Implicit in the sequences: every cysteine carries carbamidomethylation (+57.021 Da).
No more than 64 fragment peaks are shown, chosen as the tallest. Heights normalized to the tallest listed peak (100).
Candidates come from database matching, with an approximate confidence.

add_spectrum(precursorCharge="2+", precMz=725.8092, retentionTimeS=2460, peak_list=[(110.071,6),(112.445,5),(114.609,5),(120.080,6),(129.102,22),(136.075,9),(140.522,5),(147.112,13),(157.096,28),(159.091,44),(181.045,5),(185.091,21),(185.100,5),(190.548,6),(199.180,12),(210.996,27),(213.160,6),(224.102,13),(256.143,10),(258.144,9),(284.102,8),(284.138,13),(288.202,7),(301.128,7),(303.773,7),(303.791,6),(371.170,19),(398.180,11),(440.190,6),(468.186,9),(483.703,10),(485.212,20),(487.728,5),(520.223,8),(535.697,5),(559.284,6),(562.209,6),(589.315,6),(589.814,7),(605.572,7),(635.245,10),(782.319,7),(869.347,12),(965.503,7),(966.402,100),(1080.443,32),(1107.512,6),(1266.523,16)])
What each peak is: 966.402 y8 | 159.091 imm W | 1080.443 y9 | 157.096 a2 | 129.102 y1-H2O | 185.091 b2 | 485.212 b4 | 371.170 b3 | 1266.523 y10 | 147.112 y1 | 284.138 internal PW | 869.347 y7 | 398.180 internal PWN | 635.245 y5 | 256.143 internal PW-CO | 483.703 y8^2 | 258.144 y2-H2O | 468.186 b4-NH3 | 520.223 y4 | 301.128 internal WN | 782.319 y6 | 120.080 imm F | 562.209 internal PSFDD
Best candidate: SPWNPSFDDEEK
Match probability: 99%
Modifications: none; Molecular formula: C64H87N15O24; Monoisotopic mass: 1449.6048 Da; Explained intensity: 70%; Bonds covered: 8 of 11; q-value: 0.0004; Protein: Nesprin-1-like (LOC116308019, A0A6P8J3K3); Residues the ladder does not order: S1-P2, D9-E11

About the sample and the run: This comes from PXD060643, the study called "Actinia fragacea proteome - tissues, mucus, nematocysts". Origin (species): Actinia fragacea. Recorded for this sample: extract: SDT buffer protein extract, trypsin digest. The protein sample was treated with trypsin for digestion. Measured on Q Exactive HF (HCD).